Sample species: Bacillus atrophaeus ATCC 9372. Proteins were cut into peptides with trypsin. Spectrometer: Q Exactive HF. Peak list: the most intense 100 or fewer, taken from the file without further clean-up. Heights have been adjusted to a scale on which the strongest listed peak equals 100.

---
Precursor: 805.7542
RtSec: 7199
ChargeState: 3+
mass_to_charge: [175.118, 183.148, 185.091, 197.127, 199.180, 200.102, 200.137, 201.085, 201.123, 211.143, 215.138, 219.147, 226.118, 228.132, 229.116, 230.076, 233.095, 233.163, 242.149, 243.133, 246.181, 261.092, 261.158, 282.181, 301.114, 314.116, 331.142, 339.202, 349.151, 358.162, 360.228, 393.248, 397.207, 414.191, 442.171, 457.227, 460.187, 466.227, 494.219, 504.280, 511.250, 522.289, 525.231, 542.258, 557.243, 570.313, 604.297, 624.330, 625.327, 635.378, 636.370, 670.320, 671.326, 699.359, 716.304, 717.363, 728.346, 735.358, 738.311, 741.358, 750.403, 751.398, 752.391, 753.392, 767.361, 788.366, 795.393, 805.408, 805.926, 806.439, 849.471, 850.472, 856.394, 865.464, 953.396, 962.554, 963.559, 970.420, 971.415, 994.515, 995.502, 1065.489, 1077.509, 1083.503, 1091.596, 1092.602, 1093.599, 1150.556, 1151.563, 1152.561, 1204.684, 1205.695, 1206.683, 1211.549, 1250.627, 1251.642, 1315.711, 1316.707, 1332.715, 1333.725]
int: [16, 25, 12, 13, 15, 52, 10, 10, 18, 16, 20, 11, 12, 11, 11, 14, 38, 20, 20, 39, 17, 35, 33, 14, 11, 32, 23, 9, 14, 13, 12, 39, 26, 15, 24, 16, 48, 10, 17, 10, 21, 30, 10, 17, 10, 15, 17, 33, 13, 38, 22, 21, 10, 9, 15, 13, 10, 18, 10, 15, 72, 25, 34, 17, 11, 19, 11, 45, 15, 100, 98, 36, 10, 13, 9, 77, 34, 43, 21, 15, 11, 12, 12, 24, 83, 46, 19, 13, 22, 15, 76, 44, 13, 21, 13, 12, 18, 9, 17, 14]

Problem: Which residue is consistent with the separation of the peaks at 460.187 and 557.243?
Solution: The match is proline (P): gap 97.056, residue mass 97.053.

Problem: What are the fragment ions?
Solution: 246.181 is y2, 393.248 is y3, 197.127 is y3^2+, 522.289 is y4, 635.378 is y5, 750.403 is y6, 849.471 is y7, 962.554 is y8, 1091.596 is y9, 1204.684 is y10, 1332.715 is y11, 261.092 is b2, 460.187 is b4, 557.243 is b5, 670.320 is b6, 741.358 is b7, 856.394 is b8, 970.420 is b9, 1083.503 is b10, 1211.549 is b11, 504.280 is y4-H2O, 1315.711 is y11-NH3, 314.116 is b3-H2O, 442.171 is b4-H2O, 953.396 is b9-NH3, 1065.489 is b10-H2O, 233.095 is a2, 183.148 is internal PI-CO, 200.102 is internal AQ, 200.137 is internal NL-CO, 201.123 is internal DI-CO, 211.143 is internal PI, 215.138 is internal LE-CO, 226.118 is internal QP, 228.132 is internal NL, 229.116 is internal DI, 230.076 is internal DN, 242.149 is internal LQ, 243.133 is internal LE, 282.181 is internal PIA, 301.114 is internal ADN, 331.142 is internal MAQ, 339.202 is internal QPI, 358.162 is internal DIE, 397.207 is internal PIAD, 457.227 is internal ELVD, 511.250 is internal PIADN, 624.330 is internal PIADNL, 625.327 is internal PIADNL isotope, 671.326 is b6 isotope, 850.472 is y7 isotope, 963.559 is y8 isotope, 971.415 is b9 isotope, 1092.602 is y9 isotope, 1093.599 is y9 2nd isotope, 1205.695 is y10 isotope, 1316.707 is y11-NH3 isotope, 1333.725 is y11 isotope

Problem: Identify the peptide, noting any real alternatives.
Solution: EMAQPIADNLQLELVDIEFVK (99%)

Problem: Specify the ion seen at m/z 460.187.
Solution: m/z 460.187 is assigned as b4, that is, the first 4 residues (EMAQ), charge 1+.

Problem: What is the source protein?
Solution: Ribosome maturation factor RimP (rimP, A0ABM5LWW4), residues 11 to 31.

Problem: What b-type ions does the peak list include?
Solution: b2, b4, b5, b6, b7, b8, b9, b10 and b11.